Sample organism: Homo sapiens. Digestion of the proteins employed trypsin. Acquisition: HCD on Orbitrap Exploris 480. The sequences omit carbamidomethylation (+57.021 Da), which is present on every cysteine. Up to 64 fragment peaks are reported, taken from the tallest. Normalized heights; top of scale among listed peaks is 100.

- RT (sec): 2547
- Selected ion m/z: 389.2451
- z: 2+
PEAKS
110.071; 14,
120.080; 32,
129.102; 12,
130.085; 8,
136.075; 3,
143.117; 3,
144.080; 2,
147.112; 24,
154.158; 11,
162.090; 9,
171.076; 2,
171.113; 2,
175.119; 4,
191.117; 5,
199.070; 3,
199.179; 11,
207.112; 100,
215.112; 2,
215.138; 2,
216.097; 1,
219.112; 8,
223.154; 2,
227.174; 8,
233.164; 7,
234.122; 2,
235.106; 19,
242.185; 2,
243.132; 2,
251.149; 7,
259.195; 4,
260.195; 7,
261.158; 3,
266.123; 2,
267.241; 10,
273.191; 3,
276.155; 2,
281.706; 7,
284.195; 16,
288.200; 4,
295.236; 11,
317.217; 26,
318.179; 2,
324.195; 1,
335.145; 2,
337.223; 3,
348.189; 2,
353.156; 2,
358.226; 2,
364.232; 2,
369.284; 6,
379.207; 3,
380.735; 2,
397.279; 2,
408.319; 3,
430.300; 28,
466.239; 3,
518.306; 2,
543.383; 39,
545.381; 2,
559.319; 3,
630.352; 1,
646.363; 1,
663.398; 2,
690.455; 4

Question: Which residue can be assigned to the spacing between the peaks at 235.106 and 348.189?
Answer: Between the peaks lies a gap of 113.083, matching leucine or isoleucine (L/I), for which the residue mass is 113.084.

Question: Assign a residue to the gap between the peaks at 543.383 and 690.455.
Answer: The difference is 147.072, which corresponds to phenylalanine (F), residue mass 147.068.

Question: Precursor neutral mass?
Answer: The calculation (m/z − 1.00728) × 2 returns 776.476 Da.

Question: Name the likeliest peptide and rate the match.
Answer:
1. SFILGLK 99%

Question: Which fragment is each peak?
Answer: 147.11 (y1), 260.20 (y2), 317.22 (y3), 430.30 (y4), 543.38 (y5), 690.46 (y6), 235.11 (b2), 348.19 (b3), 129.10 (y1-H2O), 130.09 (y1-NH3), 242.19 (y2-H2O), 207.11 (a2), 380.74 (prec-NH3^2), 143.12 (internal LG-CO), 171.11 (internal LG), 199.18 (internal IL-CO), 227.17 (internal IL), 233.16 (internal FI-CO), 261.16 (internal FI), 284.20 (internal ILG), 397.28 (internal ILGL), 120.08 (imm F)